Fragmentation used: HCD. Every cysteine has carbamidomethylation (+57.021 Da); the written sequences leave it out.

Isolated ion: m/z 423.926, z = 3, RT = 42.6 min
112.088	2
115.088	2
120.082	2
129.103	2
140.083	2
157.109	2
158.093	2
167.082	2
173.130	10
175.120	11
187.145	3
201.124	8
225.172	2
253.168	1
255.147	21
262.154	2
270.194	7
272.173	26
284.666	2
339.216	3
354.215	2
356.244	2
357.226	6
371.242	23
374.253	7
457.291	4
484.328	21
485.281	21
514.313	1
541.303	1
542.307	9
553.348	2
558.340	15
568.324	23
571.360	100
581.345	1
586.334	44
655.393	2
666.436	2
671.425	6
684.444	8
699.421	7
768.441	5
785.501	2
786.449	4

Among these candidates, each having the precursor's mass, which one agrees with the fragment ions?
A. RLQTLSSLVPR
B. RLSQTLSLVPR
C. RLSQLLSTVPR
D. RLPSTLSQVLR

Answer: B

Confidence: confident
What each peak is: 175.120 = y1+, 272.173 = y2+, 371.242 = y3+, 484.328 = y4+, 571.360 = y5+, 684.444 = y6+, 270.194 = b2+, 357.226 = b3+, 586.334 = b5+, 699.421 = b6+, 786.449 = b7+, 157.109 = y1-H2O+, 158.093 = y1-NH3+, 255.147 = y2-NH3+, 354.215 = y3-NH3+, 553.348 = y5-H2O+, 666.436 = y6-H2O+, 253.168 = b2-NH3+, 339.216 = b3-H2O+, 568.324 = b5-H2O+, 284.666 = b5-H2O++, 768.441 = b7-H2O+, 558.340 = a5+, 671.425 = a6+, 173.130 = LS-CO internal, 201.124 = LS internal, 112.088 = imm(R-NH3)